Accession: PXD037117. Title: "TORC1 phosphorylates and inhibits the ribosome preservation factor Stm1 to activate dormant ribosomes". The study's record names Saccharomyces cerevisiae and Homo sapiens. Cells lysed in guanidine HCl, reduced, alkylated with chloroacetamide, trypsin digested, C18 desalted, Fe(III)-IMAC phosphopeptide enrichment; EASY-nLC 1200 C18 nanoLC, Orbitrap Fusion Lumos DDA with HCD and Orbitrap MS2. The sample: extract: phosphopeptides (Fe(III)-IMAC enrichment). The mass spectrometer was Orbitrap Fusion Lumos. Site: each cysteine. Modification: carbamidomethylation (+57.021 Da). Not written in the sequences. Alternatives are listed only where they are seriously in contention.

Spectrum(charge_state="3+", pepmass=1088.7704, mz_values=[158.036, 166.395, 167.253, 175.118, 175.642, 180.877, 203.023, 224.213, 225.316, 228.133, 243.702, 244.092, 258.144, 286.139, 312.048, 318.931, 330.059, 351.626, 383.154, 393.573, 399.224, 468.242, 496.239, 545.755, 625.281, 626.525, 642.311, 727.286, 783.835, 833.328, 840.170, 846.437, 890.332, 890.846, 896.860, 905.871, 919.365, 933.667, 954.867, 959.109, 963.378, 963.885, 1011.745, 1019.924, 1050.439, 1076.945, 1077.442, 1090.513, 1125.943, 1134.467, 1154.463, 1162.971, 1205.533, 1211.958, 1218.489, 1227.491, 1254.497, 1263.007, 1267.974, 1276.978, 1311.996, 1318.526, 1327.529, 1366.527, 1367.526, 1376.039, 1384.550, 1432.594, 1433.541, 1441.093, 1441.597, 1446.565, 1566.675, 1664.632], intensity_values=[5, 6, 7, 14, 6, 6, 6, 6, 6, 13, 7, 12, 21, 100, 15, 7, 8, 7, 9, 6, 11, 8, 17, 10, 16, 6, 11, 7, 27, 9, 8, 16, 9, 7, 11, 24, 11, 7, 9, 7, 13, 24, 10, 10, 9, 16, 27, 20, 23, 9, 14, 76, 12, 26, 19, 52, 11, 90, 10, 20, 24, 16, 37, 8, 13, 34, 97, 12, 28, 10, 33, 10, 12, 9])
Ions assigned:
175.118: y(1)
846.437: y(6)
1090.513: y(8)
545.755: y(8)^2+
1205.533: y(9)
1664.632: y(12)
890.332: y(13)^2+
954.867: y(14)^2+
1125.943: y(17)^2+
1211.958: y(19)^2+
1311.996: y(21)^2+
1433.541: y(23)^2+
286.139: b(3)
399.224: b(4)
642.311: b(6)
1566.675: y(12)-H3PO4
783.835: y(12)-H3PO4^2+
905.871: y(14)-H3PO4^2+
963.378: y(15)-H3PO4^2+
1019.924: y(16)-H3PO4^2+
1076.945: y(17)-H3PO4^2+
1134.467: y(18)-H3PO4^2+
1162.971: y(19)-H3PO4^2+
1227.491: y(20)-H3PO4^2+
1267.974: y(20)-NH3^2+
1263.007: y(21)-H3PO4^2+
1327.529: y(22)-H3PO4^2+
1367.526: y(22)-H2O^2+
1384.550: y(23)-H3PO4^2+
1441.093: y(24)-H3PO4^2+
496.239: b(5)-NH3
625.281: b(6)-NH3
258.144: a(3)
228.133: int LN
244.092: int NE
890.846: y(13)^2+ iso1
963.885: y(15)-H3PO4^2+ iso1
1077.442: y(17)-H3PO4^2+ iso1
Proposed peptide: DGLLNEAEGDNIDEDYES[Phospho]DEDEERKER
Match probability: 99%
PTMs: phosphorylation on S18 | Elemental formula: C127H195N36O63P | Explained intensity: 72% | Backbone bonds with an ion: 12 of 26 | Residues the ladder does not order: D1-L3, N5-E6, A7-E8, G9-D10, N11-D13, Y16-S18, E20-D21, E22-E26